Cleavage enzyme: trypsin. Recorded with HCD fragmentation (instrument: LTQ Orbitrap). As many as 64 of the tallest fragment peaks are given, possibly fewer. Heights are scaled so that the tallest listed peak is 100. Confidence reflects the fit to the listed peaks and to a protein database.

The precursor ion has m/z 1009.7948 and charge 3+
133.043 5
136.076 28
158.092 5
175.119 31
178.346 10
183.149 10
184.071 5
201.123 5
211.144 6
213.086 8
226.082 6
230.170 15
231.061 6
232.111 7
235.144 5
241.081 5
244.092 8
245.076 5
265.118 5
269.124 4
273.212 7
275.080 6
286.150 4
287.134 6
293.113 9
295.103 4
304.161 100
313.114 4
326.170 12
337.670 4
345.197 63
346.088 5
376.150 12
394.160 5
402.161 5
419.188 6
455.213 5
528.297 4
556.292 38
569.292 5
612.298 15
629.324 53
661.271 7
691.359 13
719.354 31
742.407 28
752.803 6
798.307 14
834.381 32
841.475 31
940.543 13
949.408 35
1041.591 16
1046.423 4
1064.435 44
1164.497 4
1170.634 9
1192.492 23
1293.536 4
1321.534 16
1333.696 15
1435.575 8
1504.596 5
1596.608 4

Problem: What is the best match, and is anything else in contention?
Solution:
1. [TMT6plex]-DPNYDDDQENC[Carbamidomethyl]VYETVVLPLDER: confident, 99%

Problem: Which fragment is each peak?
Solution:
- 175.119: y1 +R
- 304.161: y2 +E
- 419.188: y3 +D
- 629.324: y5 +PL
- 742.407: y6 +L
- 841.475: y7 +V
- 940.543: y8 +V
- 1041.591: y9 +T
- 1170.634: y10 +E
- 1333.696: y11 +Y
- 345.197: b1 +[TMT6plex]-D
- 556.292: b3 +PN
- 719.354: b4 +Y
- 834.381: b5 +D
- 949.408: b6 +D
- 1064.435: b7 +D
- 1192.492: b8 +Q
- 1321.534: b9 +E
- 1435.575: b10 +N
- 158.092: y1-17
- 286.150: y2-18
- 287.134: y2-17
- 402.161: y3-17
- 612.298: y5-17
- 1046.423: b7-18
- 528.297: a3
- 691.359: a4
- 1164.497: a8
- 1293.536: a9
- 183.149: internal-LP-28
- 201.123: internal-TV
- 211.144: internal-LP
- 231.061: internal-DD
- 244.092: internal-DQ
- 245.076: internal-DE
- 265.118: internal-YE-28
- 275.080: internal-NC[Carbamidomethyl]
- 293.113: internal-YE
- 326.170: internal-PLD
- 346.088: internal-DDD
- 376.150: internal-YET-18
- 394.160: internal-YET
- 455.213: internal-PLDE
- 133.043: C(cam) immonium
- 136.076: Y immonium
- 230.170: intact tag

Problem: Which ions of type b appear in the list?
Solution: b1, b3, b4, b5, b6, b7, b8, b9 and b10.

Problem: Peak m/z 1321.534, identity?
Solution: m/z 1321.534 is identified as b9, representing the first 9 residues (DPNYDDDQE), charge 1+.

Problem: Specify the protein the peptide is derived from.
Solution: Programmed cell death protein 4 (PDCD4, Q53EL6, Homo sapiens), residues 140 to 162.